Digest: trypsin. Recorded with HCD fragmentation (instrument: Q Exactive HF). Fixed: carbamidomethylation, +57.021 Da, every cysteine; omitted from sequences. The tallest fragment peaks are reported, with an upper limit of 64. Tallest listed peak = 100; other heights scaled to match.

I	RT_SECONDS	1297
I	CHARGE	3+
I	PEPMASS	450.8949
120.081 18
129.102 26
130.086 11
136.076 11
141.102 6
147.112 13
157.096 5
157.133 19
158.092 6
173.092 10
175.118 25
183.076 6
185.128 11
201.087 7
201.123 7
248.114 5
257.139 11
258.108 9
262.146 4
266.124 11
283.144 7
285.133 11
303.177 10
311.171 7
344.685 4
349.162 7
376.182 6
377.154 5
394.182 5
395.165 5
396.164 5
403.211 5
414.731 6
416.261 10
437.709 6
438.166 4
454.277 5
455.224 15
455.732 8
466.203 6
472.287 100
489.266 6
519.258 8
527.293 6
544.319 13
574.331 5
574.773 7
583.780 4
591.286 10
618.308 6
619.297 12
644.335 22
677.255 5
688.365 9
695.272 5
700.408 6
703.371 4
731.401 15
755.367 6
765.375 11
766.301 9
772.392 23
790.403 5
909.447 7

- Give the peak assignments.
  175.12 is y1 +R, 472.29 is y4 +PLS, 644.34 is y6 +GD, 772.39 is y7 +Q, 909.45 is y8 +H, 455.22 is y8^2, 519.26 is y10^2 +GA, 583.78 is y11^2 +E, 619.30 is y12^2 +A, 185.13 is b2 +IA, 158.09 is y1-NH3, 454.28 is y4-H2O, 755.37 is y7-NH3, 574.77 is y11-H2O^2, 157.13 is a2, 173.09 is AE-CO internal, 183.08 is AE-H2O internal, 201.09 is AE internal, 201.12 is LS internal, 258.11 is AEG internal, 266.12 is HQ internal, 394.18 is GAHQ internal, 395.17 is EGAH internal

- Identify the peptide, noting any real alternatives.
    IAEGAHQGDPLSR (0.99)
Apparently also in the isolation window: HFELGGDK, charge 2, m/z 451.72; its peaks: 147.11 is y1, 285.13 is b2, 376.18 is y4, 489.27 is y5, 618.31 is y6, 765.38 is y7